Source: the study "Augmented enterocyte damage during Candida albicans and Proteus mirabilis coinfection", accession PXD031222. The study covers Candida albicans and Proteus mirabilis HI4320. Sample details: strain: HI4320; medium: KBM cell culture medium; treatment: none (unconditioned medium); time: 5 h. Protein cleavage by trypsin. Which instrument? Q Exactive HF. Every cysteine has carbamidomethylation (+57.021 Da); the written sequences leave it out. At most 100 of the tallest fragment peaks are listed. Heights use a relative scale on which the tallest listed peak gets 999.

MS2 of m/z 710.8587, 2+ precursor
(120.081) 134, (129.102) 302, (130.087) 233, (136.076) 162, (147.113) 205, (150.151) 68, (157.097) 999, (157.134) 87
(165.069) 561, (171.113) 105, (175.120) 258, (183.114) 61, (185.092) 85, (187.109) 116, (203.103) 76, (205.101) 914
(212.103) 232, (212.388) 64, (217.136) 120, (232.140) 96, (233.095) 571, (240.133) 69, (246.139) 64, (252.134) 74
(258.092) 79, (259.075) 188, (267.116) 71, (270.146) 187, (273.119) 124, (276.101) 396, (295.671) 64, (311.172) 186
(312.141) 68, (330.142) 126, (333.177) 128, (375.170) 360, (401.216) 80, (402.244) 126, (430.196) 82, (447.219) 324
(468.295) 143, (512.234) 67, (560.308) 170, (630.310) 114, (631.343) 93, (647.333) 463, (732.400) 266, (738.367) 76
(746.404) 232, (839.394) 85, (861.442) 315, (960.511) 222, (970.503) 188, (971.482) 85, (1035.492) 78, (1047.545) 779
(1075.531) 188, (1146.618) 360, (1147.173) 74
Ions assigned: 205.101 -> a2, 233.095 -> b2, 647.333 -> y6, 447.219 -> y4, 129.102 -> y1-H2O, 130.087 -> y1-NH3, 746.404 -> y7, 147.113 -> y1, 1075.531 -> y11, 560.308 -> y5, 333.177 -> y3, 330.142 -> internal GSNA, 273.119 -> internal SNA, 630.310 -> y6-NH3, 430.196 -> y4-NH3
Sequence: TMIGSNAVSINGEK
Probability correct: 0.99
PTMs: none
Elemental formula: C58H101N17O22S
Theoretical neutral mass: 1419.7028 Da
Bonds covered: 8 of 13
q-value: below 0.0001
Precursor neutral mass: 1419.703 Da
Order taken from the database: T1-M2, G4-A7, G12-E13
Probably mixed in: M(+15.99)QVSVETTQGLGR (2+, m/z 711.35): 175.120 -> y1, 232.140 -> y2, 276.101 -> b2, 375.170 -> b3, 402.244 -> y4, 732.400 -> y7, 861.442 -> y8, 960.511 -> y9, 1047.545 -> y10, 1146.618 -> y11